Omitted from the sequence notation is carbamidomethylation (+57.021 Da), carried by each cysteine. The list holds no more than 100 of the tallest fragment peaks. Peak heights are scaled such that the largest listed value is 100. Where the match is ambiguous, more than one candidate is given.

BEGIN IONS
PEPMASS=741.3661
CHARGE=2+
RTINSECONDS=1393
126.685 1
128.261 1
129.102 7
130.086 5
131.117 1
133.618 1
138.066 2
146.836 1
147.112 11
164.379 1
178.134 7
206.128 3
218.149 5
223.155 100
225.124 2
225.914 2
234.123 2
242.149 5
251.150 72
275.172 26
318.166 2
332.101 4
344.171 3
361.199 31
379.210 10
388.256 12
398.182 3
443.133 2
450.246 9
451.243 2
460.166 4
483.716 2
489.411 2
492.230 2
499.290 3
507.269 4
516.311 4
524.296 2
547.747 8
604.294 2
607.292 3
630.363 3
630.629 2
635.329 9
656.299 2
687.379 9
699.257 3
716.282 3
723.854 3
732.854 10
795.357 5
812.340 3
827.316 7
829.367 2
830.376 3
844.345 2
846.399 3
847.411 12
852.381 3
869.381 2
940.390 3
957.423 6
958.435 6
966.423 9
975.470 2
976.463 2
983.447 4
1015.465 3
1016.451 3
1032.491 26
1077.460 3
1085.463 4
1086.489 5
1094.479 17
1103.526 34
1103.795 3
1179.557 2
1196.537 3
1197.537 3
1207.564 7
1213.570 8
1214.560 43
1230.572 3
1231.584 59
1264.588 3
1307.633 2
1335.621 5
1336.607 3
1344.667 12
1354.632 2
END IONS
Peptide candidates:
  HIQAGQCGNQIGAK (prob. 50%)
  HLQAGQCGNQIGAK (prob. 50%)
Annotation, taking the likeliest candidate:
a2	223.155
b2	251.150
y12	1231.584
y12-NH3	1214.560
y11	1103.526
b3-H2O	361.199
y3	275.172
y10	1032.491
b10	1094.479
y8	847.411
y13	1344.667
y4	388.256
y1	147.112
b3	379.210
precursor-NH3(2+)	732.854
b4	450.246
y7	687.379
b9	966.423
b6	635.329
b10(2+)	547.747
b11	1207.564
y1-H2O	129.102
y9-NH3	958.435
b7	795.357
y1-NH3	130.086
int IQ	242.149
y2	218.149
b13	1335.621
y5	516.311
b5	507.269
int CGN	332.101
b12	1264.588
b7(2+)	398.182
y10-NH3	1015.465
y5-NH3	499.290
b10-NH3	1077.460
y6	630.363
y8-NH3	830.376
b8	852.381
b9(2+)	483.716
a13	1307.633
y9	975.470

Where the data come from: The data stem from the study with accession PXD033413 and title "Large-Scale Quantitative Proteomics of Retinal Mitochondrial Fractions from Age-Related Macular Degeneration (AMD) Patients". Species of origin: Homo sapiens. Sample details: material: retinal pigment epithelium, organelle-enriched fraction; clinical group: no AMD (Minnesota Grading System stage 1). Digested with trypsin. The instrument used was Orbitrap Fusion Lumos.